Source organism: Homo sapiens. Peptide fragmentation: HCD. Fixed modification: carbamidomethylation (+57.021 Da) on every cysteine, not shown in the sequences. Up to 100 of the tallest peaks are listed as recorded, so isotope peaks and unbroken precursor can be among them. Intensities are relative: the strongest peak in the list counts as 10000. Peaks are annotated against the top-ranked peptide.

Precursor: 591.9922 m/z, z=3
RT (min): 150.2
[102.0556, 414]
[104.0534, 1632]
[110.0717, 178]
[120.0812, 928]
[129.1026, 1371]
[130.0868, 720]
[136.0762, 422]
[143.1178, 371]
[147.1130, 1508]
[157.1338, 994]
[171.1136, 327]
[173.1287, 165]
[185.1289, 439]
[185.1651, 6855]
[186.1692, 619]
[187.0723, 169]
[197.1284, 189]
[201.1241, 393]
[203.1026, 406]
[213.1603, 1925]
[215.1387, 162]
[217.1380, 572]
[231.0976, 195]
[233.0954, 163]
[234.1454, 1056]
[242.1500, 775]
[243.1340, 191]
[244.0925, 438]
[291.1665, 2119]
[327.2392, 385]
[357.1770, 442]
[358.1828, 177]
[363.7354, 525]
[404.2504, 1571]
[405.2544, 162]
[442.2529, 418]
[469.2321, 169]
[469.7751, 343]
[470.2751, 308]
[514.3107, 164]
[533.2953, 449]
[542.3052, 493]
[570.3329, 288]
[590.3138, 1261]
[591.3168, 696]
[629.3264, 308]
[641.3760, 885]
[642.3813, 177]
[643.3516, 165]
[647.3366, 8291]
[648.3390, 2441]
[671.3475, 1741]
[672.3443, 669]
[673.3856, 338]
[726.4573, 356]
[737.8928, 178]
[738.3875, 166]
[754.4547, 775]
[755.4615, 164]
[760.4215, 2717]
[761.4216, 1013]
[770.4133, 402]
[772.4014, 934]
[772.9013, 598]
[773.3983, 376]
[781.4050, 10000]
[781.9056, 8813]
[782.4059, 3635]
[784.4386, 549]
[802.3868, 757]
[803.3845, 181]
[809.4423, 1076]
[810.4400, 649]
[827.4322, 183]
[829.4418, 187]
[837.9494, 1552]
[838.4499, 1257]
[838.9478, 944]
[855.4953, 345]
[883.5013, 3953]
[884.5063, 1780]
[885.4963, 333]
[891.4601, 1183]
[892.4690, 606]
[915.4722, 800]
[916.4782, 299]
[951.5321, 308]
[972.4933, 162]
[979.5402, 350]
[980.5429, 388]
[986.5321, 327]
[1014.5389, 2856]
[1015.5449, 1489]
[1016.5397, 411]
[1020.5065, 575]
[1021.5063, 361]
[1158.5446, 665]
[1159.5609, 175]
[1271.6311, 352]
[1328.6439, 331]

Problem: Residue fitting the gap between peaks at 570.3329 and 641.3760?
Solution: The gap is 71.0431, which matches alanine (A), residue mass 71.0371.

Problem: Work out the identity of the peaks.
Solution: 781.41 is y15^2 | 781.91 is y15^2+i | 647.34 is y7 | 185.17 is a2 | 883.50 is b8 | 782.41 is y15^2+2i | 1014.54 is b9 | 760.42 is y8 | 648.34 is y7+i | 291.17 is y3 | 213.16 is b2 | 884.51 is b8+i | 104.05 is immonium M | 404.25 is y4 | 837.95 is y16^2 | 147.11 is y1 | 1015.54 is b9+i | 129.10 is y1-H2O | 590.31 is y6 | 838.45 is y16^2+i | 891.46 is y9 | 234.15 is y2 | 761.42 is y8+i | 157.13 is int. AI-CO | 838.95 is y16^2+2i | 772.40 is y15-H2O^2 | 641.38 is b6 | 754.45 is b7 | 130.09 is y1-NH3 | 591.32 is y6+i | 186.17 is a2+i | 892.47 is y9+i | 772.90 is y15-H2O^2+i | 1020.51 is y10 | 533.30 is y5 | 357.18 is int. LGGE | 185.13 is int. AI | 244.09 is int. GGE | 442.25 is b8^2 | 102.06 is immonium E | 1016.54 is b9+2i | 201.12 is int. IS | 773.40 is y15-H2O^2+2i | 143.12 is int. LG-CO | 1021.51 is y10+i | 171.11 is int. LG | 470.28 is int. RAIE | 629.33 is y7-H2O | 570.33 is b5 | 243.13 is int. IE | 829.44 is y16-NH3^2 | 737.89 is y14^2 | 358.18 is int. SNR | 642.38 is b6+i | 187.07 is int. GE | 173.13 is int. IS-CO | 755.46 is b7+i | 215.14 is int. IE-CO | 405.25 is y4+i

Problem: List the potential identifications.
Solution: VISNRAIEMLGGELGSK (near certain)

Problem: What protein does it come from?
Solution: Fumarate hydratase, mitochondrial (FH, P07954), residues 156 to 172.

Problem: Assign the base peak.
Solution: The peak at m/z 781.4050 is assigned to y15^2, which represents the last 15 residues (SNRAIEMLGGELGSK), charge 2+.